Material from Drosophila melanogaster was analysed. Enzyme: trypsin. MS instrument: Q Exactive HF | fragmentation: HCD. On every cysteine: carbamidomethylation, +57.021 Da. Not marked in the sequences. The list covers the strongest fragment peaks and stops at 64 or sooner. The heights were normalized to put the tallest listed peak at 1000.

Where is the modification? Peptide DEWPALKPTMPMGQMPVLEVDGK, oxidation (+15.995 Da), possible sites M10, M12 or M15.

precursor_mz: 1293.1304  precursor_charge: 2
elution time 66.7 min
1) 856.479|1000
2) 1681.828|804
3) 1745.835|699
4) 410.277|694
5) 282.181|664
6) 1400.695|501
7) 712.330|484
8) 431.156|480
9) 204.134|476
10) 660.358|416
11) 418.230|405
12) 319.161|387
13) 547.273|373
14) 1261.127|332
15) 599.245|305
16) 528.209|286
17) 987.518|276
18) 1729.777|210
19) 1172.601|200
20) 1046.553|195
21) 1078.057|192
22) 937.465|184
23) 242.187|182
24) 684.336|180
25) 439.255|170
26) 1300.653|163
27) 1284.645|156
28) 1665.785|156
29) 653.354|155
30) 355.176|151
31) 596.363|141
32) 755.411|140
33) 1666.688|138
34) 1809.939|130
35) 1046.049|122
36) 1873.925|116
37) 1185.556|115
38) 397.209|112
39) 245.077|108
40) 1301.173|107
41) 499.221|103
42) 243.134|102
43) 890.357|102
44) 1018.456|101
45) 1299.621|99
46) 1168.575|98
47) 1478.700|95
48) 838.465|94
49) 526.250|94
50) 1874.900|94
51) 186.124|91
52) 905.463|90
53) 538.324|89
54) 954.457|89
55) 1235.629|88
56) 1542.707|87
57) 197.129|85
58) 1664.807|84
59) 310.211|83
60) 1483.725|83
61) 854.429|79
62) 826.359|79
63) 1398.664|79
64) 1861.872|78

M10 bears the modification, and the peptide is DEWPALKPTM[Oxidation]PMGQMPVLEVDGK. The observation of b10 at 1185.556 and y13 at 1400.695 is consistent with M10 and inconsistent with M12. What is seen for y9 at 987.518, y11 at 1172.601 and y13 at 1400.695 fits M10 and does not fit M15.

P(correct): 0.99
Peak labels: y2-H2O at 186.124, int(PV) at 197.129, y2 at 204.134, int(LK) at 242.187, int(LE) at 243.134, b2 at 245.077, int(PAL) at 282.181, int(PVL) at 310.211, y3 at 319.161, int(WPA) at 355.176, int(PALK) at 410.277, y4 at 418.230, b3 at 431.156, int(PVLE) at 439.255, b4 at 528.209, int(PVLEV) at 538.324, y5 at 547.273, b5 at 599.245, int(PVLEVD) at 653.354, y6 at 660.358, a6 at 684.336, b6 at 712.330, y8-H2O at 838.465, y8 at 856.479, y9 at 987.518, y20-CH4SO²⁺ at 1046.049, y20-CH4SO²⁺+i at 1046.553, y20²⁺ at 1078.057, y11 at 1172.601, b10 at 1185.556, precursor-CH4SO²⁺ at 1261.127, y13 at 1400.695, y14-CH4SO at 1483.725, b15-CH4SO at 1665.785, y16-CH4SO at 1681.828, b15 at 1729.777, y16 at 1745.835, y17 at 1873.925